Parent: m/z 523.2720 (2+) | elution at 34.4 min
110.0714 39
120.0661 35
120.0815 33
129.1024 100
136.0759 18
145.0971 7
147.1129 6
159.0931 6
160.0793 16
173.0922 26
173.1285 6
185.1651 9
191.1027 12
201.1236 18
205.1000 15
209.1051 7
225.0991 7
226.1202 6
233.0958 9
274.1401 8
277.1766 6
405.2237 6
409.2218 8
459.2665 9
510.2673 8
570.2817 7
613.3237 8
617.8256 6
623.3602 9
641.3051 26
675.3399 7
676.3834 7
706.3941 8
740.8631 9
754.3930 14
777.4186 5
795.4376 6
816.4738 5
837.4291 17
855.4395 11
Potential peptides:
1. MTTVHAITAT | 0.99
PTMs: none
Elemental formula: C44H76N12O15S
Precursor mass error: +2.0 ppm
Bond coverage: 6 of 9
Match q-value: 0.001
Source protein: Glyceraldehyde-3-phosphate dehydrogenase (GAPDH, P04406)
Ion assignments: 110.0714 [immonium H], 120.0661 [y1], 173.0922 [y2-H2O], 641.3051 [b6], 201.1236 [int(TV)], 837.4291 [b8-H2O], 205.1000 [a2], 754.3930 [b7], 191.1027 [y2], 855.4395 [b8], 233.0958 [b2], 274.1401 [y3-H2O], 409.2218 [int(TVHA)], 613.3237 [y6], 209.1051 [int(HA)], 795.4376 [y8-H2O], 173.1285 [int(TV-CO)]

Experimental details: Species listed for the study: Escherichia coli and Homo sapiens. The sample: strain: A549; material: cells. The analysis was done without digesting the sample with a protease. Instrument used: Orbitrap Exploris 480. Fragmentation used: HCD.